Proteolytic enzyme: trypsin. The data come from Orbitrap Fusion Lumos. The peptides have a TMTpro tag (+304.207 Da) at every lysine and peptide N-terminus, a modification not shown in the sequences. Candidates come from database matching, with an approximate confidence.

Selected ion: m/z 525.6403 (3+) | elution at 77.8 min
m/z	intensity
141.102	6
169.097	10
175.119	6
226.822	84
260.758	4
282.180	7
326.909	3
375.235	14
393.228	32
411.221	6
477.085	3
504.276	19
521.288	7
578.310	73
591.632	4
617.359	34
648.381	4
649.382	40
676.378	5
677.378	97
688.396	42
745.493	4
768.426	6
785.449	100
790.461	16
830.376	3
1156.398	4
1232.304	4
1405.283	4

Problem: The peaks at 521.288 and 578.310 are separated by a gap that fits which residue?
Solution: Gap 57.022: glycine (G), residue mass 57.021.

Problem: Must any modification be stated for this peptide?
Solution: Modifications to report: none.

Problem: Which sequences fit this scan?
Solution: SEGVLPAIESLR, probability 0.99

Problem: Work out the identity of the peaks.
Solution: 141.10 internal-PA-CO, 169.10 internal-PA, 175.12 y1, 282.18 internal-LPA, 375.24 y3, 393.23 y7(2+), 411.22 internal-PAIE, 504.28 y4, 521.29 b2, 578.31 b3, 617.36 y5, 649.38 a4, 677.38 b4, 688.40 y6, 768.43 y7-NH3, 785.45 y7, 790.46 b5

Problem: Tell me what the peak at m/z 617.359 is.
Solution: m/z 617.359: y5, the last 5 residues (IESLR), charge 1+.

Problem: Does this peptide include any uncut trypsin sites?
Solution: No missed sites.